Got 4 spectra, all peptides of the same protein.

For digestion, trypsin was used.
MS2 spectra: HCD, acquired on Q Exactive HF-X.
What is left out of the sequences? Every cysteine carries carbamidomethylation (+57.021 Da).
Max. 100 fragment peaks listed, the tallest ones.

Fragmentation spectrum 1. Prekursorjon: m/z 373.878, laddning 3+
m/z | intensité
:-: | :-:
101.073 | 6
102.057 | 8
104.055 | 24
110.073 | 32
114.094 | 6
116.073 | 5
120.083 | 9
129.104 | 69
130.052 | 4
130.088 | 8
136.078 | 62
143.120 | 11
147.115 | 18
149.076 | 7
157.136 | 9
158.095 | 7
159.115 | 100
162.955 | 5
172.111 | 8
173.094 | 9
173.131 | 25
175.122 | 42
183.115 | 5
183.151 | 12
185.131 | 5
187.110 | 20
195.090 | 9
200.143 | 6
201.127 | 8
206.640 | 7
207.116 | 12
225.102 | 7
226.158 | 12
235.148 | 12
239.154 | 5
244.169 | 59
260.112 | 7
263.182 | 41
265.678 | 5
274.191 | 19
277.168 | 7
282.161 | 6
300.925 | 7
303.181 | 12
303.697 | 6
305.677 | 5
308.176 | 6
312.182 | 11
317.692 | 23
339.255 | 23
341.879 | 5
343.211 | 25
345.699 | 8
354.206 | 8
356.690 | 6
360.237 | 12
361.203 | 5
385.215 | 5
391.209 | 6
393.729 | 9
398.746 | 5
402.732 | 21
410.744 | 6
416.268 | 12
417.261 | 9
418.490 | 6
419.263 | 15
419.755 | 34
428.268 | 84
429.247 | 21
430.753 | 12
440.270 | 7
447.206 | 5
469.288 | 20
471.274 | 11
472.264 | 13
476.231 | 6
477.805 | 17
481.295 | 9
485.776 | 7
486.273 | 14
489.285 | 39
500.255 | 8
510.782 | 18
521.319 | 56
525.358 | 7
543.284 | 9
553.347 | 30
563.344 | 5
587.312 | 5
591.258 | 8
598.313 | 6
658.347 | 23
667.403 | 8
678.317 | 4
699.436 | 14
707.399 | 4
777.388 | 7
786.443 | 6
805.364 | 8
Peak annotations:
147.115,y1
244.169,y2
587.312,y5
658.347,y6
786.443,y7
393.729,y7^2
429.247,y8^2
510.782,y9^2
777.388,b7
129.104,y1-18
130.088,y1-17
226.158,y2-18
385.215,y7-17^2
235.148,a2
102.057,immonium E
136.078,immonium Y
Proposed peptide: VYAKADEVPK (confident, 99%)

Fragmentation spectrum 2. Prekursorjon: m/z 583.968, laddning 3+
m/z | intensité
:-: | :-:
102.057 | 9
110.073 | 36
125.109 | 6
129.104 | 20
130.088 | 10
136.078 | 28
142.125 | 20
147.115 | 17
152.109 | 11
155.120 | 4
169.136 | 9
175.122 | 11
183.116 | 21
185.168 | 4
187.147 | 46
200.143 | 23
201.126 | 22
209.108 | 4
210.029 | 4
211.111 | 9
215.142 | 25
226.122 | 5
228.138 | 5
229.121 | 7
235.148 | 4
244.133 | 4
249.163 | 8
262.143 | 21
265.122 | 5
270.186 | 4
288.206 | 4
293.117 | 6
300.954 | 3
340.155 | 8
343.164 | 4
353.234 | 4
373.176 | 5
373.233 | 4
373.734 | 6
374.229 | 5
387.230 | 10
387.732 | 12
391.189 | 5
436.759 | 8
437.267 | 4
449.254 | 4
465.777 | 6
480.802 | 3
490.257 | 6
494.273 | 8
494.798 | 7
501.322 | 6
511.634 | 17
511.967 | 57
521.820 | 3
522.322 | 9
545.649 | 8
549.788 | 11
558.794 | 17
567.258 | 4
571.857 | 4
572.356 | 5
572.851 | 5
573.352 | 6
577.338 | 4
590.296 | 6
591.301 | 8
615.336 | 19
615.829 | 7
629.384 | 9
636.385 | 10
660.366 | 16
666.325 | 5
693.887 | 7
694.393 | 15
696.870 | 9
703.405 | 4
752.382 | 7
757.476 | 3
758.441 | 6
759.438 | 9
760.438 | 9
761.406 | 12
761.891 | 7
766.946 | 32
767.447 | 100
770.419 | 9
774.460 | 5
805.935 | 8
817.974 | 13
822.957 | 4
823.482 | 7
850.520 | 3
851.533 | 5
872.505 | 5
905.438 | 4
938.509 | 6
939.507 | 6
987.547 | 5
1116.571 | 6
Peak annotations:
175.122,y1
288.206,y2
501.322,y4
629.384,y5
757.476,y6
872.505,y7
436.759,y7^2
987.547,y8
494.273,y8^2
1116.571,y9
558.794,y9^2
615.336,y10^2
696.870,y11^2
229.121,b2
549.788,y9-18^2
752.382,y12-18^2
211.111,b2-18
340.155,b3-18
102.057,a1
201.126,a2
136.078,immonium Y
Proposed peptide: EVEYIEDDKQNVIR (confident, 99%)
Further peaks fit a co-eluting peptide: LTPVRPSVHVGLVEDK (3+), giving y1 147.115, b2 215.142, y2 262.143, y3 391.189, y4 490.257, y6 660.366, y7 759.438, b8 850.520

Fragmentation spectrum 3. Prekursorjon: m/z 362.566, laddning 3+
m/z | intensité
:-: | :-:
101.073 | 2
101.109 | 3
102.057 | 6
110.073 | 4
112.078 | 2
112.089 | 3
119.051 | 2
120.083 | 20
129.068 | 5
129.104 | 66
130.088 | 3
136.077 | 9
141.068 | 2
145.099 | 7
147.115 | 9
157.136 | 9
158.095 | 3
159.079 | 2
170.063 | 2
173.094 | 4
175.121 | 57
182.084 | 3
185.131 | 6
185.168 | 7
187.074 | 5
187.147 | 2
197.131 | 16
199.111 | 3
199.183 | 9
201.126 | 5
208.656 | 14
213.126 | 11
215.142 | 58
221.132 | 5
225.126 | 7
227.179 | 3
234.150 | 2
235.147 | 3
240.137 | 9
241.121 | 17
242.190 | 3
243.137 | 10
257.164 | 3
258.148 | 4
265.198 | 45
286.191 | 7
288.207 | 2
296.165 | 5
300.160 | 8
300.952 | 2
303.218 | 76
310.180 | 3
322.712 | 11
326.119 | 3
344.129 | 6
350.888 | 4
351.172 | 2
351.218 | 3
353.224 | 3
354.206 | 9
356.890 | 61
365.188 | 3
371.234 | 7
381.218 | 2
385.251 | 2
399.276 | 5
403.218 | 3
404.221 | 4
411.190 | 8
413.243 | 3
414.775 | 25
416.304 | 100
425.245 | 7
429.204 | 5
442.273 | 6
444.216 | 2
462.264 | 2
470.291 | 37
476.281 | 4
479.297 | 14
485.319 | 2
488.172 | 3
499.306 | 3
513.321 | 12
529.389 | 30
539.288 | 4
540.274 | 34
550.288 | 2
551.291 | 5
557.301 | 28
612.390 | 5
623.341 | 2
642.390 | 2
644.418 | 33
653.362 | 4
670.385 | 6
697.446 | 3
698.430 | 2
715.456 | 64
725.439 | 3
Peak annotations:
175.121,y1
303.218,y2
416.304,y3
208.656,y3^2
529.389,y4
265.198,y4^2
644.418,y5
322.712,y5^2
715.456,y6
414.775,y7^2
479.297,y8^2
258.148,b2
371.234,b3
442.273,b4
557.301,b5
670.385,b6
158.095,y1-17
286.191,y2-17
399.276,y3-17
697.446,y6-18
698.430,y6-17
470.291,y8-18^2
240.137,b2-18
241.121,b2-17
353.224,b3-18
354.206,b3-17
425.245,b4-17
213.126,b4-17^2
539.288,b5-18
540.274,b5-17
653.362,b6-17
101.109,a1
642.390,a6
356.890,parent-17^3
157.136,IA-28 internal
159.079,AD-28 internal
185.131,IA internal
187.074,AD internal
199.183,IL-28 internal
215.142,EI-28 internal
225.126,EI-18 internal
227.179,IL internal
242.190,LK internal
243.137,EI internal
300.160,IAD internal
413.243,IADI internal
429.204,EIAD internal
102.057,immonium E
112.089,immonium R-17
Proposed peptide: KEIADILKR (confident, 99%)

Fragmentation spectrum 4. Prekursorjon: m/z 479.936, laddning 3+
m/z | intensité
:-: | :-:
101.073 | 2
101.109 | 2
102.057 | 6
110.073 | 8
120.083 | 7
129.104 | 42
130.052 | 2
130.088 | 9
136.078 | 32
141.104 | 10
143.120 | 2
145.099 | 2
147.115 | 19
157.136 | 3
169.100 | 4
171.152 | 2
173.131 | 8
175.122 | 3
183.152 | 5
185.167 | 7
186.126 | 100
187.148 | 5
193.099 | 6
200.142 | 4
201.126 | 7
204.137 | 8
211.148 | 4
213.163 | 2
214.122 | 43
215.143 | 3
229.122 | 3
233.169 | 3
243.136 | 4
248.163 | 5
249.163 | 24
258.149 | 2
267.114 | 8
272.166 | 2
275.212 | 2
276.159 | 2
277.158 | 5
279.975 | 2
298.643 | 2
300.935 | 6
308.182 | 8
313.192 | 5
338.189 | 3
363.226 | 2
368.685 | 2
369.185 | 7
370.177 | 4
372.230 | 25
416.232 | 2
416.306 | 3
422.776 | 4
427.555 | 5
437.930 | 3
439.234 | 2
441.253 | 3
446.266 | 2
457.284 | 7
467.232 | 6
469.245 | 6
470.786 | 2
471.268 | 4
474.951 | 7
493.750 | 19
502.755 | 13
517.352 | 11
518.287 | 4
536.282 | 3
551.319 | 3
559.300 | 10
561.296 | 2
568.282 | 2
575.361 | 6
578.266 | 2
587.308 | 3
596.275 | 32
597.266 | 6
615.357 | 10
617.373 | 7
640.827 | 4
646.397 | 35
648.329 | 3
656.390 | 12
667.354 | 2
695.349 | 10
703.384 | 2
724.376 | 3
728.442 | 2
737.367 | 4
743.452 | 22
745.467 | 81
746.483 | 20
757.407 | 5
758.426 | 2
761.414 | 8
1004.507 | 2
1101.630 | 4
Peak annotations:
147.115,y1
275.212,y2
575.361,y5
646.397,y6
743.452,y7
372.230,y7^2
267.114,b2
467.232,b4
596.275,b5
298.643,b5^2
695.349,b6
129.104,y1-18
130.088,y1-17
363.226,y7-18^2
578.266,b5-18
439.234,a4
568.282,a5
667.354,a6
370.177,PASN internal
469.245,PASNV internal
101.109,immonium K
102.057,immonium E
110.073,immonium H
Proposed peptide: HESLEVPASNVKK (confident, 99%)

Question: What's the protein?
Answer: Small ribosomal subunit protein uS8 (rpsH, A0A1D2LJB2, Brochothrix thermosphacta).

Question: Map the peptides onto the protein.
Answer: HESLEVPASNVKK (22-34), KEIADILKR (34-42), EVEYIEDDKQNVIR (48-61), VYAKADEVPK (87-96).

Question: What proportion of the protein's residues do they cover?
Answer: The sequence coverage is 45 of 132 residues, equal to 34%.